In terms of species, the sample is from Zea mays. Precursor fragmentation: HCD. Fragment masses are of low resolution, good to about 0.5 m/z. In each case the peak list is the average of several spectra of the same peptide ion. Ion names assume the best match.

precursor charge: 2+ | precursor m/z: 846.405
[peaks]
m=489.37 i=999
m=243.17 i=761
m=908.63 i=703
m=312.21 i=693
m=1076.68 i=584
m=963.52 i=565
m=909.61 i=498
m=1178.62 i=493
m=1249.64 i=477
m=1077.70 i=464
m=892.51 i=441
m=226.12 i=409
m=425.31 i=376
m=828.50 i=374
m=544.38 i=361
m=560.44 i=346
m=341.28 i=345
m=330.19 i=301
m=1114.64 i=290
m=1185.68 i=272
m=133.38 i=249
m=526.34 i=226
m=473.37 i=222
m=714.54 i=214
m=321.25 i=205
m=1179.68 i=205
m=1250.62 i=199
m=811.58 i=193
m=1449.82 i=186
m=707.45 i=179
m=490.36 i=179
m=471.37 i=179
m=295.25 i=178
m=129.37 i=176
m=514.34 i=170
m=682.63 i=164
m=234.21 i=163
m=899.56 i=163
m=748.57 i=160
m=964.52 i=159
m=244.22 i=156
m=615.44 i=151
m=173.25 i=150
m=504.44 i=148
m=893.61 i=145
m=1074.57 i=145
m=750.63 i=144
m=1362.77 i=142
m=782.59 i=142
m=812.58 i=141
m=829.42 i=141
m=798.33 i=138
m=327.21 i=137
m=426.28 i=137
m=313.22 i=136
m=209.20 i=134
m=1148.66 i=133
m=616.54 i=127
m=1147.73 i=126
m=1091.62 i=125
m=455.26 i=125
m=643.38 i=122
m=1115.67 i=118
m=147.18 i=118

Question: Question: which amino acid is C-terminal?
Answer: It is lysine (K).

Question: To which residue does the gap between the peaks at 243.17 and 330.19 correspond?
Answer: A difference of 87.02 is observed; it matches serine (S), residue mass 87.03.

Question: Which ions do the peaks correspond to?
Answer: y_1 +K 147.18, y_2 +S 234.21, y_3 +S 321.25, y_5 +PA 489.37, y_6 +A 560.44, y_7 +M[Oxidation] 707.45, y_9 +GQ 892.51, y_10 +A 963.52, y_11 +Q 1091.62, y_12 +S 1178.62, y_13 +A 1249.64, y_14 +L 1362.77, y_15 +S 1449.82, b_2 +NQ 243.17, b_3 +S 330.19, b_5 +LA 514.34, y_5-18 471.37, y_11-17 1074.57, b_2-17 226.12, b_3-18 312.21, b_4-18 425.31, b_11-18 1114.64, b_12-18 1185.68, y_5 13C 490.36, y_9 13C 893.61, y_10 13C 964.52, b_11-18 13C 1115.67, y_12 13C 1179.68, y_13 13C 1250.62

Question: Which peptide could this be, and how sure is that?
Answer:
1. NQSLASQAGQM[Oxidation]APASSK (confidence 0.99)

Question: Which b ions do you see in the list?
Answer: b2, b3 and b5.

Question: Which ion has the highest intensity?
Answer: It is y_5 at m/z 489.37: the last 5 residues (PASSK), charge 1+.